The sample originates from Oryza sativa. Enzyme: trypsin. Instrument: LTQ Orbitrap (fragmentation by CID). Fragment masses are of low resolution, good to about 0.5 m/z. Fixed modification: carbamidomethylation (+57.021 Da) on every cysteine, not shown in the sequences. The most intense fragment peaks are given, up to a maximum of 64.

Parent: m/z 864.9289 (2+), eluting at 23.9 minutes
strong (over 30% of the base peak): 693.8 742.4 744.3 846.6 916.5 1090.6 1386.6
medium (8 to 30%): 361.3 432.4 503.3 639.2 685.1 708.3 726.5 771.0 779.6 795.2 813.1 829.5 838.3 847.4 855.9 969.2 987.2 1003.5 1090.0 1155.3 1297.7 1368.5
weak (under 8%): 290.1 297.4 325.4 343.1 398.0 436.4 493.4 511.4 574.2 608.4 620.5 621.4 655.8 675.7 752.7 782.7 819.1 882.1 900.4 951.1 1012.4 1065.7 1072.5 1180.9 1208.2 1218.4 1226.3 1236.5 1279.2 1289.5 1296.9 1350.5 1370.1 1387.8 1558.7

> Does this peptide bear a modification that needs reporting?
No, nothing to report.

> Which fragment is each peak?
290.1 y2+, 361.3 y3+, 432.4 y4+, 503.3 y5+, 574.2 y6+, 742.4 y8+, 829.5 y9+, 916.5 y10+, 1003.5 y11+, 1090.6 y12+, 1289.5 y14+, 1386.6 y15+, 693.8 y15++, 744.3 y16++, 1558.7 y17+, 511.4 b6+, 639.2 b7+, 726.5 b8+, 900.4 b10+, 1297.7 b15+, 1072.5 y12-H2O+, 771.0 y17-H2O++, 325.4 b4-H2O+, 493.4 b6-H2O+, 621.4 b7-H2O+, 708.3 b8-H2O+, 855.9 precursor-H2O++

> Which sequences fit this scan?
* AVATPAQSSSSPAAAAADR, probability 99%

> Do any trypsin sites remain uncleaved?
No site was missed.

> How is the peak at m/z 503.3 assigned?
Ion: y5+. m/z: 503.3. Corresponds to the last 5 residues (AAADR), charge 1+.

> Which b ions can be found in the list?
b6, b7, b8, b10 and b15.